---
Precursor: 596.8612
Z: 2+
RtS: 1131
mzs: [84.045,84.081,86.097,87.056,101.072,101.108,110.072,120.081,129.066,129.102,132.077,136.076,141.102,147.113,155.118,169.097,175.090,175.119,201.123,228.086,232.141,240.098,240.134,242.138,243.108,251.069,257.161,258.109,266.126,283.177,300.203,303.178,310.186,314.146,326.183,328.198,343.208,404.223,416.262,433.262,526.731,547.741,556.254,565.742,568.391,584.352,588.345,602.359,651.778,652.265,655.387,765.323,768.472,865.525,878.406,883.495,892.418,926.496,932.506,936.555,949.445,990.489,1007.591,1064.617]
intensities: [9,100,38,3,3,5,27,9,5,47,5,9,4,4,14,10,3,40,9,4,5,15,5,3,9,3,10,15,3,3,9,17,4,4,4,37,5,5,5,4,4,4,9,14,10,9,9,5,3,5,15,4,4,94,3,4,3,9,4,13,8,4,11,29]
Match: KGAAPLAIQPAR (almost certain, 99%)
Mods: none; Chemical formula: C53H93N17O14; Calculated monoisotopic mass: 1191.7088 Da; Mass error: -0.8 ppm; Matched intensity: 60%; Bond coverage: 9 of 11; Protein: Aldehyde dehydrogenase (MXAN_6986, Q1CWX3); Residues: 99-110; Residues whose order the peaks leave open: I8-Q9, P10-A11
Ion assignments: 175.119 -> y1, 343.208 -> y3, 584.352 -> y5, 655.387 -> y6, 768.472 -> y7, 865.525 -> y8, 433.262 -> y8^2, 936.555 -> y9, 1007.591 -> y10, 1064.617 -> y11, 257.161 -> b3, 328.198 -> b4, 326.183 -> y3-NH3, 169.097 -> b2-NH3, 240.134 -> b3-NH3, 310.186 -> b4-H2O, 101.108 -> a1, 300.203 -> a4, 588.345 -> precursor-NH3^2, 129.066 -> int(GA), 84.045 -> immonium Q-NH3, 84.081 -> immonium K-NH3, 86.097 -> immonium L/I, 101.072 -> immonium Q

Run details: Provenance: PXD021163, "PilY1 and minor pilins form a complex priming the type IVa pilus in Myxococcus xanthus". This sample is of Myxococcus xanthus DK 1622 origin. Sample details: strain: DK1622 derivative. The peptides come from proteins digested with trypsin. The spectra were recorded on Q Exactive.